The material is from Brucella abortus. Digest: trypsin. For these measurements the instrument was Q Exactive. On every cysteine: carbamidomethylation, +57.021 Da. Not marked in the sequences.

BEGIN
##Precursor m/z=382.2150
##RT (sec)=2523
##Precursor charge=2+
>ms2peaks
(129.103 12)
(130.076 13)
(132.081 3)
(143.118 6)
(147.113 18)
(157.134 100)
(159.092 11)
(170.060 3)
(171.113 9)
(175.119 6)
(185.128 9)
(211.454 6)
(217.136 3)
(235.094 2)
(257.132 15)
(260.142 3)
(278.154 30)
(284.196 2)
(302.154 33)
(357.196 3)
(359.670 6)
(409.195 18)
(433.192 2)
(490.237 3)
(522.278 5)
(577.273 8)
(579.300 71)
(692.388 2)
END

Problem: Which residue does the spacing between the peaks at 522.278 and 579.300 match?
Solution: Peak-to-peak difference 57.022; matches glycine (G), residue mass 57.021.

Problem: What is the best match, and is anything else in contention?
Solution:
#1 AIGLMMK (very strong, 99%)

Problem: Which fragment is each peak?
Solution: y1-H2O at 129.103, int. IG-CO at 143.118, y1 at 147.113, a2 at 157.134, int. IG at 171.113, b2 at 185.128, y2-H2O at 260.142, y2 at 278.154, int. IGL at 284.196, int. GLM at 302.154, y3 at 409.195, int. GLMM at 433.192, y4 at 522.278, y5 at 579.300, y6 at 692.388

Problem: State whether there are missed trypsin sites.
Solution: None.

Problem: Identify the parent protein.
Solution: Octaprenyl diphosphate synthase (BruAb1_0424, Q57EW4), residues 286 to 292.

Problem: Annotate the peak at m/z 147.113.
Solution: At m/z 147.113 the ion is y1, which denotes the last residue (K), charge 1+.